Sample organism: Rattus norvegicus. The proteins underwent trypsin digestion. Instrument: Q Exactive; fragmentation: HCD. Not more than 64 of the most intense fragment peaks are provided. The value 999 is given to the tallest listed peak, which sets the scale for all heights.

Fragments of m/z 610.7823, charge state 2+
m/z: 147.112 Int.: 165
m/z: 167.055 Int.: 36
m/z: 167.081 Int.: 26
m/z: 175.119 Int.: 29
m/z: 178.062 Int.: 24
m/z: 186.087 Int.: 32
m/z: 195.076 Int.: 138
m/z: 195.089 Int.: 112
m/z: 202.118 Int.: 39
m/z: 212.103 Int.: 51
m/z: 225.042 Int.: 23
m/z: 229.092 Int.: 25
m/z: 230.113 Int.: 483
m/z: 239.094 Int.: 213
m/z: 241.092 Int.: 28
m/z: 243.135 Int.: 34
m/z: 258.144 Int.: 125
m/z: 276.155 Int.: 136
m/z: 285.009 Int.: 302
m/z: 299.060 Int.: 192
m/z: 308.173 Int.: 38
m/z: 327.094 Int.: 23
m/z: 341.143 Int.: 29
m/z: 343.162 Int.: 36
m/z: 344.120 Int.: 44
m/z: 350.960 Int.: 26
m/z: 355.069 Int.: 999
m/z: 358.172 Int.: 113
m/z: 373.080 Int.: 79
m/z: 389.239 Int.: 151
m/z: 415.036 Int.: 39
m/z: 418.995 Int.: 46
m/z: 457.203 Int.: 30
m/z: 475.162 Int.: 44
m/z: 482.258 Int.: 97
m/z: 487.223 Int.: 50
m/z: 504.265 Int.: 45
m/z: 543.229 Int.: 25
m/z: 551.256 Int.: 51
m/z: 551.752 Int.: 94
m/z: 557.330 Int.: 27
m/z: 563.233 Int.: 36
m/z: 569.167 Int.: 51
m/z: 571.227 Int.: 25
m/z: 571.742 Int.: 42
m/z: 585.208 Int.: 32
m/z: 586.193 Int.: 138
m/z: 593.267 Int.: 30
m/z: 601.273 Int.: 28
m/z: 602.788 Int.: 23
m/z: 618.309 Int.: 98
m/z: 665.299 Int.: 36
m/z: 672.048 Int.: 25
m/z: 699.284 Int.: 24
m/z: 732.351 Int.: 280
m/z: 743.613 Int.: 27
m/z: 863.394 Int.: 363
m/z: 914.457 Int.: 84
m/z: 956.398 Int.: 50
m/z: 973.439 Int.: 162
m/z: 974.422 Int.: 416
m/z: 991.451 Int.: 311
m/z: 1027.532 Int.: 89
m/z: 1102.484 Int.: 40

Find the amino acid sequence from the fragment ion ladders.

The precursor ion at m/z 610.7823 carries charge 2+, so its neutral mass is 1219.550 Da.

y ladder from the C-terminus, baseline water + proton = 19.018:
y1 147.112: +128.094 = K
y2 276.155: +129.043 = E
y3 389.239: +113.084 = L/I
y4 504.265: +115.026 = D
y5 618.309: +114.044 = N
y6 732.351: +114.042 = N
y7 863.394: +131.043 = M
y8 991.451: +128.057 = Q
What is left from the last y ion to MH+: 229.11 = possibly Q + T (order not shown)

We read the b series from the N-terminus, starting from a proton (1.007):
b2 230.113: +229.106 = possibly Q + T (order not shown)
b3 358.172: +128.059 = Q

Result: (229.106 Da)QMNNDLEK, incomplete where a mass is shown. Read L as L or I.

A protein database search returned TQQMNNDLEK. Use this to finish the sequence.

The gap of 229.106 is TQ, calculated 229.106.
The whole peptide comes to 1219.550 Da, against 1219.550 measured.

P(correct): 99%
Matched peaks:
| m/z | ion |
|---|---|
| 147.112 | y1 |
| 202.118 | a2 |
| 212.103 | b2-H2O |
| 229.092 | internal-NN |
| 230.113 | b2 |
| 243.135 | internal-LE |
| 258.144 | y2-H2O |
| 276.155 | y2 |
| 341.143 | b3-NH3 |
| 343.162 | internal-NDL |
| 344.120 | internal-NND |
| 358.172 | b3 |
| 389.239 | y3 |
| 457.203 | internal-NNDL |
| 475.162 | internal-MNND |
| 487.223 | y8-H2O++ |
| 504.265 | y4 |
| 551.256 | y9-H2O++ |
| 618.309 | y5 |
| 699.284 | b6-H2O |
| 732.351 | y6 |
| 863.394 | y7 |
| 973.439 | y8-H2O |
| 974.422 | y8-NH3 |
| 991.451 | y8 |
| 1102.484 | y9-NH3 |